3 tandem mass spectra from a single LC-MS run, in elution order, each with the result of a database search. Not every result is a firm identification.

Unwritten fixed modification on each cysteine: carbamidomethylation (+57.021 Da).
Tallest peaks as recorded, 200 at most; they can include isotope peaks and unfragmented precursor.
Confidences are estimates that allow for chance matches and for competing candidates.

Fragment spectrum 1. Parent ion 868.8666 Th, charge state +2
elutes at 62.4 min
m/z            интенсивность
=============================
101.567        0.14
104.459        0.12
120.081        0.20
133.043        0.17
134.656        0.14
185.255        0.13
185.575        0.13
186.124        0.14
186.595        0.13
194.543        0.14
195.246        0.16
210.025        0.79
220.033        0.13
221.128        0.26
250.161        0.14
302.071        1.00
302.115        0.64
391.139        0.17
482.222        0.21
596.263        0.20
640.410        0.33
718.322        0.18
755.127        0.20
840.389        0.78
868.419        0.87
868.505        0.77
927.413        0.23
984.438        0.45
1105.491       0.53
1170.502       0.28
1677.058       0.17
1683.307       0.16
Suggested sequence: FTCGTDAGSPFNGYDK [probable]
Chemical formula: C75H105N19O27S
Intensity explained: 29%
Peak identities: Imm-F at 120.081 | Imm-C(cam) at 133.043 | a2 at 221.128 | b3-H2O at 391.139 | y4 at 482.222 | y5 at 596.263 | y7 at 840.389 | y8 at 927.413 | y9 at 984.438 | y11 at 1170.502

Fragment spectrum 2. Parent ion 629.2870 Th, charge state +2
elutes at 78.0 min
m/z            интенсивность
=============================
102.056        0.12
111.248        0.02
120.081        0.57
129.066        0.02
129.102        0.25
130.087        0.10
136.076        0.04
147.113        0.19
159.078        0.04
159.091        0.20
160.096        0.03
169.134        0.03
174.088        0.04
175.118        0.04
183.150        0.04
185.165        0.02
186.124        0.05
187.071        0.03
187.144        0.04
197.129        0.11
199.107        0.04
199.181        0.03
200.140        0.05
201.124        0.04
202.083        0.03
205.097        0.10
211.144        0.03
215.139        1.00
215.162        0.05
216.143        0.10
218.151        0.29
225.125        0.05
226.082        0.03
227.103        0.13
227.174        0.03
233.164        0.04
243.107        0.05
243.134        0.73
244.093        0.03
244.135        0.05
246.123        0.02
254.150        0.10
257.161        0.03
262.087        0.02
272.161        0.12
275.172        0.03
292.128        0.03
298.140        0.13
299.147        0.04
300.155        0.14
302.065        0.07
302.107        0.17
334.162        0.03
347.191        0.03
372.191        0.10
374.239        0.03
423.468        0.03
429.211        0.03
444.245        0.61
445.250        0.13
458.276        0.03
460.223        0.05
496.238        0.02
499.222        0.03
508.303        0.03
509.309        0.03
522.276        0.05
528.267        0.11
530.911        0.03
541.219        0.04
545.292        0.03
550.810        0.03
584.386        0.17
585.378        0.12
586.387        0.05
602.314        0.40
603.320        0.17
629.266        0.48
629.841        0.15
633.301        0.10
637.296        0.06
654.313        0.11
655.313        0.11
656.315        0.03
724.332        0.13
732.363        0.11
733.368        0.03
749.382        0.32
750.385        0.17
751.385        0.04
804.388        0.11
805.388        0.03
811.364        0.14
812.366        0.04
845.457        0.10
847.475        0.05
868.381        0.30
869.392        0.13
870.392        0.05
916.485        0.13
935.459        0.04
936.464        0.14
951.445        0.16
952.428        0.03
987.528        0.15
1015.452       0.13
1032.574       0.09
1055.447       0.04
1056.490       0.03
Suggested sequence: ELFGSSDSM(+15.99)LR [probable]
Chemical formula: C52H84N14O20S
Intensity explained: 34%
Peak identities: a1 at 102.056 | Imm-F at 120.081 | y1 at 175.118 | a2 at 215.139 | a2 M+1 at 216.143 | b2-H2O at 225.125 | b2 at 243.134 | b2 M+1 at 244.135 | int. FGS at 292.128 | b3-H2O at 372.191 | b4-H2O at 429.211 | y9-H2O++ at 499.222 | y4 at 522.276 | y5 at 637.296 | y6 at 724.332 | y8-CH4SO at 804.388 | y8-CH4SO M+1 at 805.388 | y7 at 811.364 | y7 M+1 at 812.366 | y8 at 868.381 | y8 M+1 at 869.392 | y8 M+2 at 870.392 | y9 at 1015.452
Another precursor seems to contribute: ASIAALVHDYAK/2 at m/z 629.84, with y1 at 147.113 | b2 at 159.078 | y2 at 218.151 | b3 at 272.161 | y4 at 496.238 | y5 at 633.301 | y6 at 732.363 | y7 at 845.457 | y8 at 916.485 | y9 at 987.528

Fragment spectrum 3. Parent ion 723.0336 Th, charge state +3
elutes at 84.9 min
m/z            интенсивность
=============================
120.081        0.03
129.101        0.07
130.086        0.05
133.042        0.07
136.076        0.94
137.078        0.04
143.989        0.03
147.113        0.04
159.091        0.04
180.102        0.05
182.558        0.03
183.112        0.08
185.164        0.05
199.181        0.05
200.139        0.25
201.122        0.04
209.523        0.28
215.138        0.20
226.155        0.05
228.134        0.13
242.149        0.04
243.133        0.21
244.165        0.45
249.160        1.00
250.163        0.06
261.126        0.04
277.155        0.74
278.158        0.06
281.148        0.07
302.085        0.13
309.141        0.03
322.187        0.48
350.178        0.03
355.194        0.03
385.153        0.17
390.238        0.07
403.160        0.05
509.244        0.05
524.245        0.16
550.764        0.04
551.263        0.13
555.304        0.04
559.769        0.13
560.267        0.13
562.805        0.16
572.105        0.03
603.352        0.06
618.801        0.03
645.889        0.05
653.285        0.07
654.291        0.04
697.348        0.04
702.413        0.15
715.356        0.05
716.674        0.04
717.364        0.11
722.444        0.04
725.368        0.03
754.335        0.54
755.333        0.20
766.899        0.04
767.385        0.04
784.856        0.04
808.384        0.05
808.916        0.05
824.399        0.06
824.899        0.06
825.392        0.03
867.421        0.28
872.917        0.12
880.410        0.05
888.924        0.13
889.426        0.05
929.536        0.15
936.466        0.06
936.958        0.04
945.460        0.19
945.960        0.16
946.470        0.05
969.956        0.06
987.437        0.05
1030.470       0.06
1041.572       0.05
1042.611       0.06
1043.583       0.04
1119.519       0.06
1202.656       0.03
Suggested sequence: unknown

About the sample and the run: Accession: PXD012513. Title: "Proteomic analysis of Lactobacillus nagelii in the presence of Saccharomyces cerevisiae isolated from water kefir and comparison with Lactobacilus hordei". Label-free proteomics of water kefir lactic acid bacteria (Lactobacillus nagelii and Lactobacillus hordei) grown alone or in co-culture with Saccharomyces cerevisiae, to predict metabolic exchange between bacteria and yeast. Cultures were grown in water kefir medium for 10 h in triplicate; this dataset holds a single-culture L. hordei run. Recorded for this sample: organism: Liquorilactobacillus hordei; strain: TMW 1.1822; material: whole culture cells; treatment: none (single culture); time: 10 hour; medium: water kefir medium. Protein digestion was performed with trypsin. For these measurements the instrument was Q Exactive HF and fragmentation was done by HCD.